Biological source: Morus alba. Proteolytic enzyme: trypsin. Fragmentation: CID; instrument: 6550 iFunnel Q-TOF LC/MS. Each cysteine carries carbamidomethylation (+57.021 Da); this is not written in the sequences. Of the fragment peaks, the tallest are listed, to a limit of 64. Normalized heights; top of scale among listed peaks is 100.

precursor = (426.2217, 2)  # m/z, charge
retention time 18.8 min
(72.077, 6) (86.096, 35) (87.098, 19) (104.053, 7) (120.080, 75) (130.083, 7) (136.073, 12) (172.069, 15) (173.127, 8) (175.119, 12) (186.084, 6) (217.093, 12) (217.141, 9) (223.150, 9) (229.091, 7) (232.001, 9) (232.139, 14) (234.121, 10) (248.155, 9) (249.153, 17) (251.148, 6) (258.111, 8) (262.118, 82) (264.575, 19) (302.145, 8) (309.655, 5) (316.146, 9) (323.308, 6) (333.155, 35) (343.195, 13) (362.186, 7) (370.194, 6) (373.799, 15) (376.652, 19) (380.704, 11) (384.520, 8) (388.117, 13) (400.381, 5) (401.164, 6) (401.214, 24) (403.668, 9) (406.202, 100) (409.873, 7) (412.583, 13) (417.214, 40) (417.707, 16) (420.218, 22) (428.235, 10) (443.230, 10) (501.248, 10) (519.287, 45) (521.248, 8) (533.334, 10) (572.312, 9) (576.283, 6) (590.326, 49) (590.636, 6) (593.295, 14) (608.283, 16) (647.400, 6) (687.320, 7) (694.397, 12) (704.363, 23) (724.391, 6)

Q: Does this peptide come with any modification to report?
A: No modifications to list.

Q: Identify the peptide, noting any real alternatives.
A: FNAISSGR (high, 99%)

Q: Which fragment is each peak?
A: immonium L/I (86.096), immonium F (120.080), y1 (175.119), y2 (232.139), a2 (234.121), b2 (262.118), y3-17 (302.145), b3 (333.155), y4 (406.202), parent-18^2+ (417.214), parent-17^2+ (417.707), b4-18 (428.235), y5 (519.287), y6-18 (572.312), y6 (590.326), y7 (704.363)

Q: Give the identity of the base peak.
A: Assignment for m/z 406.202: y4, i.e. the last 4 residues (SSGR), charge 1+.

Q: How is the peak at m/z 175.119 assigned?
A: The peak at m/z 175.119 is the ion y1, which here means the last residue (R), charge 1+.

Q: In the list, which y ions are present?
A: y1, y2, y4, y5, y6 and y7.